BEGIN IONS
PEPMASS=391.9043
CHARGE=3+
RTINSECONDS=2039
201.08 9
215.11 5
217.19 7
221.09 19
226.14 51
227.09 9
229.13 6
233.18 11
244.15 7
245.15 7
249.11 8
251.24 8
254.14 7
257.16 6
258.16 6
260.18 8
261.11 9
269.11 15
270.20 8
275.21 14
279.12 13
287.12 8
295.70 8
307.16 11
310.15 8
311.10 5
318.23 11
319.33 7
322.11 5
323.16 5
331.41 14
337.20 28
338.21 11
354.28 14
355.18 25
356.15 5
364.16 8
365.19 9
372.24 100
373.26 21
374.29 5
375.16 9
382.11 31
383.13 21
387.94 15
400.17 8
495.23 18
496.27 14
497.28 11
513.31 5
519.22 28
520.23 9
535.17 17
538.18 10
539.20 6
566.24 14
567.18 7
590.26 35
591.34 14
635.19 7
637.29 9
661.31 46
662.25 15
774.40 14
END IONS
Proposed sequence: QGTILAAFPKK (confidence 99%)
Elemental formula: C55H92N14O14
Monoisotopic mass: 1172.6917 Da
Precursor mass error: -0.6 ppm
From protein: Large ribosomal subunit protein uL24 (rplX, P0CI78)
Residues: 20-30
Order not shown by the fragments: Q1-T3
Marked peaks:
* 275.21 = y2
* 372.24 = y3
* 519.22 = y4
* 260.18 = y4 2+
* 590.26 = y5
* 295.70 = y5 2+
* 661.31 = y6
* 331.41 = y6 2+
* 774.40 = y7
* 387.94 = y7 2+
* 287.12 = b3
* 400.17 = b4
* 513.31 = b5
* 258.16 = y2-NH3
* 355.18 = y3-NH3
* 382.11 = b4-H2O
* 566.24 = b6-H2O
* 637.29 = b7-H2O
* 495.23 = b5-H2O or y9 2+
* 356.15 = y3-NH3 iso1
* 373.26 = y3 iso1
* 520.23 = y4 iso1
* 591.34 = y5 iso1
* 662.25 = y6 iso1

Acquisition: Taxon: Bacillus subtilis subsp. subtilis NCIB 3610 = ATCC 6051 = DSM 10. Sample conditions: strain: NCIB 3610; material: pellicle biofilm cells; time: 32 h. The peptides come from proteins digested with trypsin. Note that fragmentation was by HCD. Low-resolution MS/MS; allow 0.5 m/z on fragment masses.